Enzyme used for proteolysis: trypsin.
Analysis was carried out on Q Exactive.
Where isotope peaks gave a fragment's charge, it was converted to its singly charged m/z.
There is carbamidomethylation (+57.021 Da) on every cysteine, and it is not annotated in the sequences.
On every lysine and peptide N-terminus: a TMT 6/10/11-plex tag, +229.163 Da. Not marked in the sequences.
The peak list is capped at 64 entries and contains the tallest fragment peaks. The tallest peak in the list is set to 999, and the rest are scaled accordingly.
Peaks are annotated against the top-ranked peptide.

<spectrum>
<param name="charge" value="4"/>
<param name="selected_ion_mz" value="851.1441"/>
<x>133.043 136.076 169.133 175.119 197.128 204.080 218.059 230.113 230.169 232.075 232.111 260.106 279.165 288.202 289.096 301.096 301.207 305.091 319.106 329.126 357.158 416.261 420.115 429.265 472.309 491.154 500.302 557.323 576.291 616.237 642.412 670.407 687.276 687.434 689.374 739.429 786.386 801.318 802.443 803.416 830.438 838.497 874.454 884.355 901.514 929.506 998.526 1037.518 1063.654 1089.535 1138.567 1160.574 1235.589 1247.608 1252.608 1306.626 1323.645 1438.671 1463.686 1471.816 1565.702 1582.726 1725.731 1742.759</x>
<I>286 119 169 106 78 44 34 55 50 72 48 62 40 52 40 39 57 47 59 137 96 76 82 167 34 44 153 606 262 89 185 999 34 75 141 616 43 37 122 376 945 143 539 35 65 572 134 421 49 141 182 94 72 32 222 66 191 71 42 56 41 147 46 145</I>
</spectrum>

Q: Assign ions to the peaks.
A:
133.04,immonium C(cam)
136.08,immonium Y
169.13,internal-PV-CO
175.12,y1
197.13,internal-PV
204.08,internal-CA-CO
218.06,internal-CG
230.17,intact tag
232.08,internal-CA
232.11,internal-CV-CO
260.11,internal-CV
288.20,y2
289.10,internal-CQ
301.10,internal-CAS-H2O
301.21,b1
305.09,internal-CGS
319.11,internal-CAS
357.16,internal-PVC
416.26,y3
420.12,internal-CGSD
429.27,b2
472.31,a3
500.30,b3
557.32,b4
576.29,y4
616.24,internal-PVCGSD
642.41,a5
670.41,b5
689.37,y5
786.39,y6-NH3
802.44,a6
803.42,y6
830.44,b6
874.45,y7
901.51,a7
929.51,b7
1037.52,y8
1089.54,b8
1138.57,y9
1160.57,b9
1235.59,y10-NH3
1247.61,b10
1252.61,y10
1306.63,y11-NH3
1323.65,y11
1438.67,y12
1463.69,b12
1565.70,y14-NH3
1582.73,y14
1725.73,y15-NH3
1742.76,y15

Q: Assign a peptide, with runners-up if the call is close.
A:
  AQAGLCVCASSEPVCGSDANTYANLCQLR (prob. 99%)

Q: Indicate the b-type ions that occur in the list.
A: b1, b2, b3, b4, b5, b6, b7, b8, b9, b10 and b12.